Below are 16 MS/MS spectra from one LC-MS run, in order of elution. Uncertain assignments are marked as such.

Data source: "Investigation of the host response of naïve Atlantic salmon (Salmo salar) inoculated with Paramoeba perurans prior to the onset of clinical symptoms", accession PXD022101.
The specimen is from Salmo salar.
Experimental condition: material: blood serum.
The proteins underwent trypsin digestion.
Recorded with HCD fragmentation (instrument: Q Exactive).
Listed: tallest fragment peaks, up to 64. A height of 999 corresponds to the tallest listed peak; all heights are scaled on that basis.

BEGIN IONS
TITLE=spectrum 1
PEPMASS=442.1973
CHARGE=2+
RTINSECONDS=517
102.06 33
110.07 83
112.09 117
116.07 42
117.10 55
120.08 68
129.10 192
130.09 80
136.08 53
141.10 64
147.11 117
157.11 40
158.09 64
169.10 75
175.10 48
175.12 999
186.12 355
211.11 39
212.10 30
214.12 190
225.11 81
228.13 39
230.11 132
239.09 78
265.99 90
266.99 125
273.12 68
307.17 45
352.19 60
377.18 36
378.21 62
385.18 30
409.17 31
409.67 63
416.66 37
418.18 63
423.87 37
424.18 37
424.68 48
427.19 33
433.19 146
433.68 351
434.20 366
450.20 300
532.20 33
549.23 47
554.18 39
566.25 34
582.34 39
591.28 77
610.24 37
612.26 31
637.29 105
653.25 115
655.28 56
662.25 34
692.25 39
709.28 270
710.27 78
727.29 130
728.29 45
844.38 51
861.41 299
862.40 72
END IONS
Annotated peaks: 175.12 is y1, 377.18 is y3, 434.20 is y4, 385.18 is y7++, 214.12 is b2, 450.20 is b4, 709.28 is b7, 157.11 is y1-H2O, 158.09 is y1-NH3, 273.12 is y2-NH3, 554.18 is y5-NH3, 653.25 is y6-NH3, 692.25 is b7-NH3, 186.12 is a2, 433.19 is precursor-H2O++, 433.68 is precursor-NH3++, 112.09 is imm R-NH3
Candidate: NVVDGSDR plus a sodium ion in place of a proton (+21.982 Da), site not determined, probability 0.90

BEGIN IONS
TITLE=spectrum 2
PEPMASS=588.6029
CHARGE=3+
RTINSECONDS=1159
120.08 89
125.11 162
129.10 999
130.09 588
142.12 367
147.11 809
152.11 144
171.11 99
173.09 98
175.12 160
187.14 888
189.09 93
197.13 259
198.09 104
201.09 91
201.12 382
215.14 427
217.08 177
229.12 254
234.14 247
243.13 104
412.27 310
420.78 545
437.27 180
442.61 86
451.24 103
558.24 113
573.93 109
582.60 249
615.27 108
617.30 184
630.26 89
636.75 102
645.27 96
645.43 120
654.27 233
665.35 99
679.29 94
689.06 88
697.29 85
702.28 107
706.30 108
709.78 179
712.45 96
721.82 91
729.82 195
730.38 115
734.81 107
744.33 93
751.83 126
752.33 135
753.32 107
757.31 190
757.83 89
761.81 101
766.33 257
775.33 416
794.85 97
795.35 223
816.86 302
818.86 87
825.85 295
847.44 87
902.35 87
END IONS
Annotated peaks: 147.11 is y1, 234.14 is y2, 665.35 is y7, 775.33 is y16++, 825.85 is y17++, 215.14 is b2, 129.10 is y1-H2O, 130.09 is y1-NH3, 709.78 is y15-H2O++, 766.33 is y16-H2O++, 816.86 is y17-H2O++, 197.13 is b2-H2O, 187.14 is a2, 582.60 is precursor-H2O+++
Candidate: LTLESQGSSASSAATTSK and a calcium ion in place of two protons (+37.947 Da), position not fixed by the fragments, probability 0.35; alternatively something unlisted, probability 0.65

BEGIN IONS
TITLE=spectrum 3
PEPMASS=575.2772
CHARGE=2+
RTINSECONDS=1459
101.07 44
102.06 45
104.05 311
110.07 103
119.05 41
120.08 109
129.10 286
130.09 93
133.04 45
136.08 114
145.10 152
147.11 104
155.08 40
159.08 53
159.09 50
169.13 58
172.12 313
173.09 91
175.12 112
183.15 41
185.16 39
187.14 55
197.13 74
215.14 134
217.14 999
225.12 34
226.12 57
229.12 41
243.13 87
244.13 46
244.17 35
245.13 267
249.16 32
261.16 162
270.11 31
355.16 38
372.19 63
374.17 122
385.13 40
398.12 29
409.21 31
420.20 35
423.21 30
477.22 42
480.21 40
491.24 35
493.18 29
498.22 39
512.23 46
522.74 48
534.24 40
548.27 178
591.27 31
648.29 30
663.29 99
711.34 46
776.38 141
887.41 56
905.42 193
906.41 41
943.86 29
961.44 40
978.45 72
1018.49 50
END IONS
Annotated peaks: 147.11 is y1, 261.16 is y2, 491.24 is y4, 548.27 is y5, 663.29 is y6, 776.38 is y7, 905.42 is y8, 1018.49 is y9, 245.13 is b2, 374.17 is b3, 129.10 is y1-H2O, 130.09 is y1-NH3, 244.13 is y2-NH3, 372.19 is y3-H2O, 887.41 is y8-H2O, 217.14 is a2, 159.08 is internal GT, 215.14 is internal LE-CO, 225.12 is internal LE-H2O, 229.12 is internal LD, 243.13 is internal LE, 102.06 is imm E, 104.05 is imm M
Candidate: MLELDGTENK, probability 0.99
PTMs: none
Elemental formula: C47H80N12O19S

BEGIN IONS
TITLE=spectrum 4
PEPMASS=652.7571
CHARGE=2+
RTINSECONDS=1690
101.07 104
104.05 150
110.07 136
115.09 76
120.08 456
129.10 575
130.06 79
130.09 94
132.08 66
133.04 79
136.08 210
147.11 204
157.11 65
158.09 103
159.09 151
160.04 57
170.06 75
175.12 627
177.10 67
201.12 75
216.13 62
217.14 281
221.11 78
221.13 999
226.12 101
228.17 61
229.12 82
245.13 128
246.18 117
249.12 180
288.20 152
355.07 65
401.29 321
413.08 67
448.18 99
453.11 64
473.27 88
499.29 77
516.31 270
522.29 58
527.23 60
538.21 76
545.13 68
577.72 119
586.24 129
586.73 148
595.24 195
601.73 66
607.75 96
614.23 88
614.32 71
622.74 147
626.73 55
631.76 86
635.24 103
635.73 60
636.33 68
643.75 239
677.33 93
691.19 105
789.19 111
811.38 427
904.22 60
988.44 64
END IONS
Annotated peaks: no ion series assigned
Candidate: no reliable match

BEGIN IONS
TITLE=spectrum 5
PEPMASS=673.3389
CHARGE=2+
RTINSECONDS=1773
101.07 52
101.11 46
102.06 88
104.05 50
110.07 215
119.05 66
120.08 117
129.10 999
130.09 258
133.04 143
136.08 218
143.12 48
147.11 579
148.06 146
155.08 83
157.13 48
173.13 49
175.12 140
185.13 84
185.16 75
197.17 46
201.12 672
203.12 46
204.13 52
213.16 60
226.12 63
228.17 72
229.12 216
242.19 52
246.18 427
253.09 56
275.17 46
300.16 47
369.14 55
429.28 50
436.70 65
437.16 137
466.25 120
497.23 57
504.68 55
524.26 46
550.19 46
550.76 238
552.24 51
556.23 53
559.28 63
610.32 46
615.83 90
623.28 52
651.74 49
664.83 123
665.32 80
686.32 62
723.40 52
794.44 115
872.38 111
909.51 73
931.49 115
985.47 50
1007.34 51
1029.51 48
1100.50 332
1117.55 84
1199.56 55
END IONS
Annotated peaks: 147.11 is y1, 246.18 is y2, 497.23 is y4, 610.32 is y5, 723.40 is y6, 794.44 is y7, 931.49 is y8, 466.25 is y8++, 1117.55 is y10, 559.28 is y10++, 615.83 is y11++, 229.12 is b2, 300.16 is b3, 552.24 is b5, 623.28 is b6, 1100.50 is b10, 550.76 is b10++, 1199.56 is b11, 129.10 is y1-H2O, 130.09 is y1-NH3, 228.17 is y2-H2O, 1029.51 is y9-NH3, 201.12 is a2, 664.83 is precursor-NH3++, 157.13 is internal IA-CO, 185.13 is internal IA, 253.09 is internal DH, 101.11 is imm K, 110.07 is imm H
Candidate: DIADHAILNDVK with a sodium ion in place of a proton (+21.982 Da) (unlocalised), probability 0.90

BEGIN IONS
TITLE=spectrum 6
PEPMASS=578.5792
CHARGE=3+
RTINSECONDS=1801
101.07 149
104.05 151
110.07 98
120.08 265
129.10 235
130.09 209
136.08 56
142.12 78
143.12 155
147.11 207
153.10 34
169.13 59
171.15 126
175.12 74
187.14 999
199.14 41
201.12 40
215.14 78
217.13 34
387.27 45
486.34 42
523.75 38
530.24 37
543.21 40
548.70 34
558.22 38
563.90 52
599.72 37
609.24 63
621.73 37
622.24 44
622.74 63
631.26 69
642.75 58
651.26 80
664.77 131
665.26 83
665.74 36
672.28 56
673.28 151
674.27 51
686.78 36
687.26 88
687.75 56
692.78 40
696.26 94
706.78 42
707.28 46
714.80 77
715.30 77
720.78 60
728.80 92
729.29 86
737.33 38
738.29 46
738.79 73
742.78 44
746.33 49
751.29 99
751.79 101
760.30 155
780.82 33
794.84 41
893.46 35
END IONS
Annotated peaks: no ion series assigned
Candidate: unknown

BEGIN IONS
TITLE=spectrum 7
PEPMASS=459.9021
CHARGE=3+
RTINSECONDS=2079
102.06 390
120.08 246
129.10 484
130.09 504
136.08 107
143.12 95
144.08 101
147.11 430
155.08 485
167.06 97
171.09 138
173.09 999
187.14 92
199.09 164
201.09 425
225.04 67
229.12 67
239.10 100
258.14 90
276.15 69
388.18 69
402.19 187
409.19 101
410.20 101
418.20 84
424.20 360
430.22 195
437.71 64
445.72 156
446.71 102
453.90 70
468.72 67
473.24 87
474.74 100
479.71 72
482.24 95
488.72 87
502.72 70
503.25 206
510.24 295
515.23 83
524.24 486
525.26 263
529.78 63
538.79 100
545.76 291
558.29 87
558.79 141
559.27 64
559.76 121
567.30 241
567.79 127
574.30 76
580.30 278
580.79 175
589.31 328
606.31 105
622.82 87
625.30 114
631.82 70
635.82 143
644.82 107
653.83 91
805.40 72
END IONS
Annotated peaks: 147.11 is y1, 482.24 is y9++, 538.79 is y10++, 589.31 is y11++, 653.83 is y12++, 201.09 is b2, 129.10 is y1-H2O, 130.09 is y1-NH3, 473.24 is y9-H2O++, 529.78 is y10-H2O++, 580.30 is y11-H2O++, 580.79 is y11-NH3++, 644.82 is y12-H2O++, 173.09 is a2, 453.90 is precursor-H2O+++, 102.06 is imm E
Candidate: AETLSPAIPEALK with a calcium ion in place of two protons (+37.947 Da); the site is not settled, probability 0.40; alternatively something unlisted, probability 0.60

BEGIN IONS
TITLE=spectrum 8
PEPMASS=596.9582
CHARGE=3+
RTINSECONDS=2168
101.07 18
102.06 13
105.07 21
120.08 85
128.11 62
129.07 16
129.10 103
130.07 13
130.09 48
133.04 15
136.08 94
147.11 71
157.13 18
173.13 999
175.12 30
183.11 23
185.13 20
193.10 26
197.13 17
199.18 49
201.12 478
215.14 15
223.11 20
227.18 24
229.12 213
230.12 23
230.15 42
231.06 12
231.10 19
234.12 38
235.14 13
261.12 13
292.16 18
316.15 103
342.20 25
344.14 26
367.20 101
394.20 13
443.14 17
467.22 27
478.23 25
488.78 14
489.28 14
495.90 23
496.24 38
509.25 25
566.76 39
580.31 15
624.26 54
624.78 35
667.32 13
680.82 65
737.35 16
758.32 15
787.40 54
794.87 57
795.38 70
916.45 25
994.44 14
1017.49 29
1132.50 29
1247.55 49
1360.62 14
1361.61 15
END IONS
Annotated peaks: 147.11 is y1, 496.24 is y3, 787.40 is y5, 394.20 is y5++, 916.45 is y6, 1017.49 is y7, 509.25 is y7++, 566.76 is y8++, 1247.55 is y9, 1360.62 is y10, 680.82 is y10++, 737.35 is y11++, 794.87 is y12++, 201.12 is b2, 316.15 is b3, 129.10 is y1-H2O, 130.09 is y1-NH3, 292.16 is y2-H2O, 478.23 is y3-H2O, 183.11 is b2-H2O, 173.13 is a2, 199.18 is internal LL-CO, 227.18 is internal LL, 229.12 is internal ID, 231.06 is internal DD, 231.10 is internal TE, 342.20 is internal IDL, 344.14 is internal LDD, 102.06 is imm E, 136.08 is imm Y, 795.38 is y12++ iso1, 1361.61 is y10 iso1
Candidate: SIDLLDDTEYKE[+57.0215]YK, probability 0.60; alternatively something unlisted, probability 0.40

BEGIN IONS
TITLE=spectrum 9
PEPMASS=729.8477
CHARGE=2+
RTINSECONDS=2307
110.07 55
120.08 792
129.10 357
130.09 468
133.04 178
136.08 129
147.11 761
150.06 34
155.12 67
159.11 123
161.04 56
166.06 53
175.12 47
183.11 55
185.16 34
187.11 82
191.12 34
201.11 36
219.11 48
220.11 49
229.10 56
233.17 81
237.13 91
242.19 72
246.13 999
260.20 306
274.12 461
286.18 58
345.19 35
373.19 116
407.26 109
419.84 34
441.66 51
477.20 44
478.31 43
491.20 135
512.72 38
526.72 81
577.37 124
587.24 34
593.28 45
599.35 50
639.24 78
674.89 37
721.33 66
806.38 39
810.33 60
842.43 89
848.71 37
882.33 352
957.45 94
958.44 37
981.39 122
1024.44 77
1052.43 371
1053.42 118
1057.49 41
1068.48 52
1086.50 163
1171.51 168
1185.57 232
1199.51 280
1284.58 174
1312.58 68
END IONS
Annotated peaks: 147.11 is y1, 260.20 is y2, 407.26 is y3, 478.31 is y4, 577.37 is y5, 842.43 is y8, 957.45 is y9, 1086.50 is y10, 1185.57 is y11, 593.28 is y11++, 274.12 is b2, 373.19 is b3, 882.33 is b8, 981.39 is b9, 1052.43 is b10, 1199.51 is b11, 1312.58 is b12, 129.10 is y1-H2O, 130.09 is y1-NH3, 242.19 is y2-H2O, 1068.48 is y10-H2O, 133.04 is a1, 246.13 is a2, 345.19 is a3, 1024.44 is a10, 1171.51 is a11, 1284.58 is a12, 721.33 is precursor-NH3++, 191.12 is internal AF-CO, 219.11 is internal AF, 120.08 is imm F
Candidate: C[+57.0215]LVEDAGDVAFIK + a sodium ion in place of a proton (+21.982 Da) (site open), probability 0.90

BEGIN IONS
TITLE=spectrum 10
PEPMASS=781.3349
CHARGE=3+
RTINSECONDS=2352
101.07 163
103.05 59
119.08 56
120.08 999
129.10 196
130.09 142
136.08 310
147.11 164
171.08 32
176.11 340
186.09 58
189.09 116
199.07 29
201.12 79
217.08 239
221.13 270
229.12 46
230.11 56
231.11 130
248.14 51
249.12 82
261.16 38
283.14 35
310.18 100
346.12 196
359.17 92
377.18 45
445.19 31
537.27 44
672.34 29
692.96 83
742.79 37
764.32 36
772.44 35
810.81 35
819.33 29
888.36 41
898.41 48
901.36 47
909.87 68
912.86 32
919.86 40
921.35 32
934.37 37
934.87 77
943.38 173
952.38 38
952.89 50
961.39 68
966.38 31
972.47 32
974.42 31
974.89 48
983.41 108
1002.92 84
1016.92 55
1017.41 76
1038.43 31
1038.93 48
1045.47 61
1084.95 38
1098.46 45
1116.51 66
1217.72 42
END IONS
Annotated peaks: 147.11 is y1, 310.18 is y2, 672.34 is y5, 972.47 is y8, 909.87 is y15++, 983.41 is y16++, 249.12 is b2, 377.18 is b3, 129.10 is y1-H2O, 130.09 is y1-NH3, 819.33 is y14-H2O++, 901.36 is y15-NH3++, 974.42 is y16-H2O++, 974.89 is y16-NH3++, 1038.43 is y17-H2O++, 1038.93 is y17-NH3++, 231.11 is b2-H2O, 359.17 is b3-H2O, 221.13 is a2, 201.12 is internal VT, 230.11 is internal TQ, 101.07 is imm Q, 120.08 is imm F, 136.08 is imm Y
Candidate: FTQFYENTATENSVTNFYK and a calcium ion in place of two protons (+37.947 Da), position not fixed by the fragments, probability 0.40; alternatively something unlisted, probability 0.60

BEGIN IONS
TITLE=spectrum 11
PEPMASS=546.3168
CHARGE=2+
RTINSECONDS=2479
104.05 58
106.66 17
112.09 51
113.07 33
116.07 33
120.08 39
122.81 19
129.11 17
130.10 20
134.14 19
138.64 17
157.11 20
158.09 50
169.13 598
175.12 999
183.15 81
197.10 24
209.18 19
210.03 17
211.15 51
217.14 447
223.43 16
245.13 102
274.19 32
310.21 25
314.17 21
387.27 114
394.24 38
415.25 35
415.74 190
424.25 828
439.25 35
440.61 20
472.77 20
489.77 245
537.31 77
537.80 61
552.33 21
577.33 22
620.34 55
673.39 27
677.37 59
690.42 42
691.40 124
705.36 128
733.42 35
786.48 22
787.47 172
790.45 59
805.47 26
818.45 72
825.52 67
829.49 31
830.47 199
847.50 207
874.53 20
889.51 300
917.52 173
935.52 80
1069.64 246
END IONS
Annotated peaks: 175.12 is y1, 274.19 is y2, 387.27 is y3, 847.50 is y7, 424.25 is y7++, 489.77 is y8++, 245.13 is b2, 705.36 is b6, 818.45 is b7, 917.52 is b8, 157.11 is y1-H2O, 158.09 is y1-NH3, 620.34 is y5-NH3, 733.42 is y6-NH3, 829.49 is y7-H2O, 830.47 is y7-NH3, 415.25 is y7-H2O++, 415.74 is y7-NH3++, 217.14 is a2, 677.37 is a6, 790.45 is a7, 889.51 is a8, 537.31 is precursor-H2O++, 537.80 is precursor-NH3++, 183.15 is internal PI-CO, 211.15 is internal PI, 310.21 is internal PIV, 673.39 is internal PIVE[+21.9819]IV, 104.05 is imm M, 112.09 is imm R-NH3, 129.11 is imm R
Candidate: LMPIVEIVR with a sodium ion in place of a proton (+21.982 Da); the site is not settled, probability 0.90

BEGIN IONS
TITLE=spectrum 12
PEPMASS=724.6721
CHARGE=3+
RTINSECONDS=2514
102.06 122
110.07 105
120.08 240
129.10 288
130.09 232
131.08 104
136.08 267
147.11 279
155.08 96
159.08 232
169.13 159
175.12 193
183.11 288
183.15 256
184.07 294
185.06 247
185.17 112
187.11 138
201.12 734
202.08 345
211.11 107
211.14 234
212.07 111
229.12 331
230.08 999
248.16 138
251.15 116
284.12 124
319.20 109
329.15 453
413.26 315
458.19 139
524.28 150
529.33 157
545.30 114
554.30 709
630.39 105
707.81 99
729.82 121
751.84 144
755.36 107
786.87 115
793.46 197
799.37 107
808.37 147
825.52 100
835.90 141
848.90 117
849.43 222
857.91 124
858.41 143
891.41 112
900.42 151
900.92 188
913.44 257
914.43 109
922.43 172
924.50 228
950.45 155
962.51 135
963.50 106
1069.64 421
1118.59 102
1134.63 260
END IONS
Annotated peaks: 147.11 is y1, 248.16 is y2, 319.20 is y3, 529.33 is y5, 630.39 is y6, 751.84 is y14++, 808.37 is y15++, 857.91 is y16++, 922.43 is y17++, 230.08 is b2, 329.15 is b3, 458.19 is b4, 129.10 is y1-H2O, 130.09 is y1-NH3, 799.37 is y15-H2O++, 848.90 is y16-H2O++, 913.44 is y17-H2O++, 212.07 is b2-H2O, 202.08 is a2, 102.06 is imm E, 858.41 is y16++ iso1
Candidate: NDVEVIGTSESLEMTPLATK + a calcium ion in place of two protons (+37.947 Da) (site open), probability 0.90

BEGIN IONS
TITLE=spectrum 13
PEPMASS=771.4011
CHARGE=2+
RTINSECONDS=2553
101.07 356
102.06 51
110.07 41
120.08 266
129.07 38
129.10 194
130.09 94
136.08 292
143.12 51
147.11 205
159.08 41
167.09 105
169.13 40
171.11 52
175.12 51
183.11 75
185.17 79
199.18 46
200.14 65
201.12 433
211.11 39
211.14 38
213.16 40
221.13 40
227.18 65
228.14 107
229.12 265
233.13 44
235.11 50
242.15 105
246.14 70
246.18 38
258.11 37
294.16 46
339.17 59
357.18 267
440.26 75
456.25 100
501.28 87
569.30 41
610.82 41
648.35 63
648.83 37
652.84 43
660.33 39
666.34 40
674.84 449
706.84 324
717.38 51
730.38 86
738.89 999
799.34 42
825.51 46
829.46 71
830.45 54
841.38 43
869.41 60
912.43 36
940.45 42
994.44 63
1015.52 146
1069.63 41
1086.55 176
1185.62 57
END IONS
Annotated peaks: 147.11 is y1, 246.18 is y2, 440.26 is y3, 569.30 is y4, 829.46 is y6, 1015.52 is y8, 1086.55 is y9, 1185.62 is y10, 229.12 is b2, 357.18 is b3, 456.25 is b4, 129.10 is y1-H2O, 130.09 is y1-NH3, 648.35 is y11-H2O++, 648.83 is y11-NH3++, 211.11 is b2-H2O, 339.17 is b3-H2O, 201.12 is a2, 228.14 is internal VAG, 258.11 is internal AGE, 101.07 is imm Q, 102.06 is imm E, 110.07 is imm H, 120.08 is imm F
Candidate: DLQVAGEFLEH[+57.0215]VK, probability 0.75; alternatively something unlisted, probability 0.25

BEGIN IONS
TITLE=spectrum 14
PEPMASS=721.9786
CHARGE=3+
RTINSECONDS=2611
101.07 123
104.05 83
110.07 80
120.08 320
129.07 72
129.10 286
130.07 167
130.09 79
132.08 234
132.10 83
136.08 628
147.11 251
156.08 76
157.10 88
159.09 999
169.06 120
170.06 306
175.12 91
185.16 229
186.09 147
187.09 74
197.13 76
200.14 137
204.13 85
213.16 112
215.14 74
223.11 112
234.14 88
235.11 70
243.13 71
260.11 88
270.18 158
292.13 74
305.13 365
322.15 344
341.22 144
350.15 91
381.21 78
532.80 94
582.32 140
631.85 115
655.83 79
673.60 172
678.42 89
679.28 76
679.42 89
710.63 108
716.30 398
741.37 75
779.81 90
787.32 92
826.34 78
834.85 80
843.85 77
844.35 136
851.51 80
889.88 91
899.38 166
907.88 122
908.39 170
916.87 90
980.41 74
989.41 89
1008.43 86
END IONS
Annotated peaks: 147.11 is y1, 204.13 is y2, 787.32 is y14++, 843.85 is y15++, 907.88 is y16++, 989.41 is y17++, 350.15 is b2, 129.10 is y1-H2O, 130.09 is y1-NH3, 834.85 is y15-H2O++, 899.38 is y16-NH3++, 980.41 is y17-H2O++, 322.15 is a2, 716.30 is precursor-NH3+++, 270.18 is internal GIV, 101.07 is imm Q, 136.08 is imm Y, 159.09 is imm W, 844.35 is y15++ iso1, 908.39 is y16++ iso1
Candidate: WYQIGIVSWGEGC[+57.0215]DRDGK plus a calcium ion in place of two protons (+37.947 Da), site not determined, probability 0.40; alternatively something unlisted, probability 0.60

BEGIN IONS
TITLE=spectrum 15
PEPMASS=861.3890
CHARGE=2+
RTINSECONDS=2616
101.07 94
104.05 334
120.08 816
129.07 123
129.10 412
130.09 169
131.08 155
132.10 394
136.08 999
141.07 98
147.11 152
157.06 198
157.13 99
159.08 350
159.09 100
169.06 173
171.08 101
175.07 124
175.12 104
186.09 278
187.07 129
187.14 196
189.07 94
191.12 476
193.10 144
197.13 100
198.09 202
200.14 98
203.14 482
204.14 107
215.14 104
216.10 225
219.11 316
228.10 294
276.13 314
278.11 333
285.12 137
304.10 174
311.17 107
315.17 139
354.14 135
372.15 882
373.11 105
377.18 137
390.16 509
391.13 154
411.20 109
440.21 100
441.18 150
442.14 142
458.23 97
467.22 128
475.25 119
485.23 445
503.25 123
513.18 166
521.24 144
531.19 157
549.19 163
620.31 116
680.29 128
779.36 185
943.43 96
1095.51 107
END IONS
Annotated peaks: 132.10 is y1, 203.14 is y2, 680.29 is y7, 779.36 is y8, 175.07 is b2, 390.16 is b4, 503.25 is b5, 157.06 is b2-H2O, 372.15 is b4-H2O, 485.23 is b5-H2O, 475.25 is a5, 304.10 is internal DGM, 377.18 is internal NYV, 391.13 is internal DGMS, 441.18 is internal YNY, 104.05 is imm M, 136.08 is imm Y
Candidate: SSNTIYNYVDGMSSAL, probability 0.90
PTMs: none
Elemental formula: C73H112N18O28S

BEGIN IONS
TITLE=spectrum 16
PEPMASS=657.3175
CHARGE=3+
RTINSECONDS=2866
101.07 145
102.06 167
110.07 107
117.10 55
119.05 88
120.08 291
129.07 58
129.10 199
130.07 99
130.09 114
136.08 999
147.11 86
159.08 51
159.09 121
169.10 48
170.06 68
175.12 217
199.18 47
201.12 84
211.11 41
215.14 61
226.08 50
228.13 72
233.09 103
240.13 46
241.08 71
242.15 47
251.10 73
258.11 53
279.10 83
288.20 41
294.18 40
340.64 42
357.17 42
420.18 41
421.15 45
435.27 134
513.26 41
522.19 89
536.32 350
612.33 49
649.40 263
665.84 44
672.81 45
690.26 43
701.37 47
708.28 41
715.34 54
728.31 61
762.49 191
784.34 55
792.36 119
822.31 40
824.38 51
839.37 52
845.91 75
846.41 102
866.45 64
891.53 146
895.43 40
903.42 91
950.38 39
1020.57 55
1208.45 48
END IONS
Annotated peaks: 175.12 is y1, 288.20 is y2, 435.27 is y3, 536.32 is y4, 649.40 is y5, 762.49 is y6, 891.53 is y7, 1020.57 is y8, 421.15 is b4, 522.19 is b5, 708.28 is b6, 822.31 is b7, 950.38 is b8, 1208.45 is b10, 690.26 is b6-H2O, 101.07 is imm Q, 102.06 is imm E, 110.07 is imm H, 120.08 is imm F, 159.09 is imm W
Candidate: N[-17.0265]GEHTWNQEELLTFLR, probability 0.70; alternatively something unlisted, probability 0.30